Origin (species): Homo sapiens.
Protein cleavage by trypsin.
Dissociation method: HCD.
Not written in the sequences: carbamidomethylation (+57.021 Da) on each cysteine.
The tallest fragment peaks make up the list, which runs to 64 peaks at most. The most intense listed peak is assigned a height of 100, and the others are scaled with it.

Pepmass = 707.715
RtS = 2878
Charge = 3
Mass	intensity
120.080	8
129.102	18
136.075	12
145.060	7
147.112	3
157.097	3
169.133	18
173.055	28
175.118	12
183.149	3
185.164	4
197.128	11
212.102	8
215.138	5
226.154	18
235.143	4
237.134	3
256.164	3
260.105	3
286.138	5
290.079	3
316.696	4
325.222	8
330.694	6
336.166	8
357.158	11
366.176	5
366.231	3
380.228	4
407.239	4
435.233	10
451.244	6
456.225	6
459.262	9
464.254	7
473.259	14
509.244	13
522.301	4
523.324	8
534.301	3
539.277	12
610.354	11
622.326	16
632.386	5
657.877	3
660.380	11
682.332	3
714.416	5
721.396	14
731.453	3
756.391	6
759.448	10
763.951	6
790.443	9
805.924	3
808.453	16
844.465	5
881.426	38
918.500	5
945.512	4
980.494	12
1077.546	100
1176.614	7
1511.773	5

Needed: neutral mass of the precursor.
2120.123 Da, the result of (m/z minus 1.00728) times 3.

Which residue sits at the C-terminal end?
R, that is, arginine.

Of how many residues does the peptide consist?
It has 18 residues.

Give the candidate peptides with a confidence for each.
(+43.01)-ELPKVPTHVPVCVLGNYR
Match confidence: 0.99

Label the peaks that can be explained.
Y immonium	136.075
a1	145.060
internal VP-CO	169.133
b1	173.055
y1	175.118
internal VP	197.128
internal PK	226.154
internal HV	237.134
internal VC	260.105
b2	286.138
internal PKV	325.222
internal PTH	336.166
internal PVC	357.158
internal VPTH	435.233
internal VPVC	456.225
b8-H2O++	464.254
b8++	473.259
y4	509.244
internal PKVPT	523.324
y9++	539.277
b5	610.354
y5	622.326
internal PKVPTH	660.380
y6	721.396
y13++	756.391
b7-H2O	790.443
y14++	805.924
b7	808.453
y7	881.426
y16++	918.500
b8	945.512
y8	980.494
y9	1077.546
y10	1176.614
y13	1511.773

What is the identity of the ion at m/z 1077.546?
At m/z 1077.546 the ion is y9, which denotes the last 9 residues (PVCVLGNYR), charge 1+.

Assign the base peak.
That peak, m/z 1077.546, is y9: the last 9 residues (PVCVLGNYR), charge 1+.

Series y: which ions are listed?
y1, y4, y5, y6, y7, y8, y9, y10, y13, y14 and y16.